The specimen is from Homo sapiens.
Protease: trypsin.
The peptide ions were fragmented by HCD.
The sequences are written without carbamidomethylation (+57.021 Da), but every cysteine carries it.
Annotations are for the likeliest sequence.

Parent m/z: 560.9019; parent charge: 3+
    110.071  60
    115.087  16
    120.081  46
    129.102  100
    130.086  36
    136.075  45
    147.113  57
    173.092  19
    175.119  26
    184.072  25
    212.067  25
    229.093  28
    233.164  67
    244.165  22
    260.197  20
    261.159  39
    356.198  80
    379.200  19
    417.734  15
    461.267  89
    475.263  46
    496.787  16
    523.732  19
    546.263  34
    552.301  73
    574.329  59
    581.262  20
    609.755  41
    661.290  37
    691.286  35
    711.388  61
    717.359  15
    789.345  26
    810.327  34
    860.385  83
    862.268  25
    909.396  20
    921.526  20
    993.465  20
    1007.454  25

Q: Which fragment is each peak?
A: y1 = 147.113 | y3 = 379.200 | y5 = 581.262 | y7 = 810.327 | y8 = 909.396 | y9^2+ = 523.732 | y11^2+ = 609.755 | y12^2+ = 691.286 | b2 = 229.093 | y1-H2O = 129.102 | y1-NH3 = 130.086 | b2-NH3 = 212.067 | immonium H = 110.071 | immonium Y = 136.075

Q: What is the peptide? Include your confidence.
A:
1. NNAYGDHVNDSDTMK (prob. 99%)
Probable second peptide in the scan: EAPLHVAQTR, charge 2, m/z 561.31; its peaks: y1 = 175.119 | y4 = 475.263 | y5 = 574.329 | y6 = 711.388 | y8 = 921.526